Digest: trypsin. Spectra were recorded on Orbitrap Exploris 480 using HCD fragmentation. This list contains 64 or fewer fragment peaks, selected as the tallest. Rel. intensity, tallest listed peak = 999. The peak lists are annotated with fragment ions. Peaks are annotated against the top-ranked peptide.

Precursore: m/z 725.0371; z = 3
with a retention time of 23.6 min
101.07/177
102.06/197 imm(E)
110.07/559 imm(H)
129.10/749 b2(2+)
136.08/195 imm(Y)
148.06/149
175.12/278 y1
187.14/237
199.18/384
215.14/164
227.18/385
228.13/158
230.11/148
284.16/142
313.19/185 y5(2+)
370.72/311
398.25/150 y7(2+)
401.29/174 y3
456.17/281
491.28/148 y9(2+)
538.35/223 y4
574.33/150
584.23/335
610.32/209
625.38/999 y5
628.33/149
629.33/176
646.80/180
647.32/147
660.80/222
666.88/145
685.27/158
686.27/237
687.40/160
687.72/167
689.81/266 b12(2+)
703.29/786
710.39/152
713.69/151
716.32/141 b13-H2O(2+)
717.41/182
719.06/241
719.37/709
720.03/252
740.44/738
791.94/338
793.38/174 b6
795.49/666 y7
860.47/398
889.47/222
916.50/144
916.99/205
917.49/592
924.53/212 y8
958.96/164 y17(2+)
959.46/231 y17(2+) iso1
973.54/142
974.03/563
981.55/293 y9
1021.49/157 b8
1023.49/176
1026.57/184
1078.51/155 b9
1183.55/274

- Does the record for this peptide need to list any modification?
  No reportable modification.

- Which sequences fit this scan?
  #1 KKYDEELDGNGEAVSHLLR, near certain

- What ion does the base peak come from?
  m/z 625.38 is assigned as y5, that is, the last 5 residues (SHLLR), charge 1+.